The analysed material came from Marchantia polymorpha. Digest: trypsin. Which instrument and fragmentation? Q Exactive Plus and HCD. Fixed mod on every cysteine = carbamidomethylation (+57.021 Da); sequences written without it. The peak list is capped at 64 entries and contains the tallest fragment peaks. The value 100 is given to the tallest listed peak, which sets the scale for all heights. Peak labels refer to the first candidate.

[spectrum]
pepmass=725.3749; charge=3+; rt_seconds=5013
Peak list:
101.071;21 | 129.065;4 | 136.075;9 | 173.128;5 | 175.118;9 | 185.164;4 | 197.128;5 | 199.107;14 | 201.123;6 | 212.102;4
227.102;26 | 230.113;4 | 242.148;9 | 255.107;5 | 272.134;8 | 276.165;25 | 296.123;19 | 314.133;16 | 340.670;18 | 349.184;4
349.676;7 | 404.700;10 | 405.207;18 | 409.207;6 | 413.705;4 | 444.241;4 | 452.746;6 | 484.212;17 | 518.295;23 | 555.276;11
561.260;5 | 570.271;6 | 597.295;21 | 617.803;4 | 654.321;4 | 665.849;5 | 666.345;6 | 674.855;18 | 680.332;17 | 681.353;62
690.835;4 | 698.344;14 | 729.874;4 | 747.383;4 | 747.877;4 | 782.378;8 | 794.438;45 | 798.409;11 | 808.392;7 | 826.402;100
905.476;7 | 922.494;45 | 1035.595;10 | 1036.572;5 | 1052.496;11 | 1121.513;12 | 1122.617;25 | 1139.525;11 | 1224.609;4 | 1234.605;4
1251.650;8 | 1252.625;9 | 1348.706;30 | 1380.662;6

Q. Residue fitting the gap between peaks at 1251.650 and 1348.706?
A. That is a gap of 97.056, so it matches proline (P) (residue mass 97.053).

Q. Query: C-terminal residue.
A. R = arginine.

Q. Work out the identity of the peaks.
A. {"101.07": "imm. Q", "136.08": "imm. Y", "173.13": "int(SL-CO)", "175.12": "y1", "199.11": "int(PE-CO)", "201.12": "int(SL)", "212.10": "int(TQ-H2O)", "227.10": "int(PE)", "230.11": "int(TQ)", "242.15": "int(LQ)", "255.11": "b2-NH3", "272.13": "b2", "276.17": "y2", "296.12": "int(PES-H2O)", "314.13": "int(PES)", "340.67": "b6-H2O++", "349.68": "b6++", "404.70": "b7-H2O++", "405.21": "y3", "413.71": "b7++", "452.75": "y7-H2O++", "484.21": "b4", "518.30": "y4", "555.28": "int(PDLTQ)", "561.26": "b10-H2O++", "570.27": "b10++", "597.30": "b5", "617.80": "b11-H2O++", "665.85": "y11-H2O++", "666.35": "y11-NH3++", "674.86": "y11++", "680.33": "b6-H2O", "681.35": "y5", "690.84": "b12++", "698.34": "b6", "729.87": "y12-H2O++", "747.38": "b13++", "794.44": "y6", "798.41": "a7", "808.39": "b7-H2O", "826.40": "b7", "905.48": "y7-NH3", "922.49": "y7", "1052.50": "b9", "1121.51": "b10-H2O", "1122.62": "y9", "1139.53": "b10", "1234.61": "b11-H2O", "1251.65": "y10", "1348.71": "y11", "1380.66": "b12"}

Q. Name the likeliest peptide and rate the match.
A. DRPDLTQPESLQLYLETR
Assignment confidence: 99%

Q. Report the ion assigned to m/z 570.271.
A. The ion observed at m/z 570.271 is b10++. It represents the first 10 residues (DRPDLTQPES), charge 2+.